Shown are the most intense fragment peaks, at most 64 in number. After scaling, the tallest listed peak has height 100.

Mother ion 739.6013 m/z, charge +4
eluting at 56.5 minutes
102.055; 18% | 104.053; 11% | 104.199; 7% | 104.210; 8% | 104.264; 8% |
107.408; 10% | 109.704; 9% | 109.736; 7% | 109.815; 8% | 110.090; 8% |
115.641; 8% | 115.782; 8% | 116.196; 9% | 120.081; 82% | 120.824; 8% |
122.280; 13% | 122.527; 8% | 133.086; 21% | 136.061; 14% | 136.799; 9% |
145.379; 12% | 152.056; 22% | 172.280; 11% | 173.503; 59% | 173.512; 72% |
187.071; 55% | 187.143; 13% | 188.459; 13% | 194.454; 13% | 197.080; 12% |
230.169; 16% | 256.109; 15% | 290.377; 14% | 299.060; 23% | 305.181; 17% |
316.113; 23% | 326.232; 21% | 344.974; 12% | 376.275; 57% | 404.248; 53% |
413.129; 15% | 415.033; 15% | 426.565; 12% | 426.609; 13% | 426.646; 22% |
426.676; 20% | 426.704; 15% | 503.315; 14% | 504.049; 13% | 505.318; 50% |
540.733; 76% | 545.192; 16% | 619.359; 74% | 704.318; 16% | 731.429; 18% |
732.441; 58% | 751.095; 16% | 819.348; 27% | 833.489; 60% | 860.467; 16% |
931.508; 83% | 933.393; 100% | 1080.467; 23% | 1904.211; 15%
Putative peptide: (tmt)-DNMNDNFLEGEEENELTLNEK(tmt)
Match confidence: strong
Not ruled out: none found
Mods: a TMT 6/10/11-plex tag on the N-terminus and a TMT 6/10/11-plex tag on K21; Chemical formula: C118[13C]8H197N29[15N]2O48S; Calculated mass: 2954.3857 Da; Explained intensity: 39%; Backbone bonds with an ion: 9 of 20; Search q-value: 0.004; Protein: Secretogranin-1 (CHGB, P05060); Protein positions: 540-560; Taxon: Homo sapiens; Order not fixed by the main ion series: D1-N4, L8-L16
Matched peaks: 102.055 = imm E | 104.053 = imm M | 120.081 = imm F | 230.169 = cleaved tag | 316.113 = internal-EGE | 376.275 = y(1) | 505.318 = y(2) | 619.359 = y(3) | 704.318 = b(4) | 732.441 = y(4) | 819.348 = b(5) | 833.489 = y(5) | 933.393 = b(6) | 1080.467 = b(7)

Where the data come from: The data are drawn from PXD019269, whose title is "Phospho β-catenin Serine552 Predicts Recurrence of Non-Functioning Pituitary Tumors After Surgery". Species of origin: Homo sapiens. Phosphoproteomic comparison of non-functioning pituitary neuroendocrine tumours grouped as non-invasive/non-recurrent, invasive and recurrent, aiming to find phosphorylation markers of recurrence after surgery. Tumour lysates were pooled per subgroup, TMT 4-plex labelled, combined, fractionated into 12 fractions and each fraction run in duplicate. Recorded for this sample: material: pituitary tumour tissue; clinical group: non-functioning pituitary tumour; extract: TiO2 phosphopeptide enrichment; tmt channels: non-invasive/non-recurrent (126), invasive (127, 129), recurrent (130); fraction: bRPLC fraction 5. enzyme=trypsin. MS/MS on LTQ Orbitrap, fragmentation by HCD.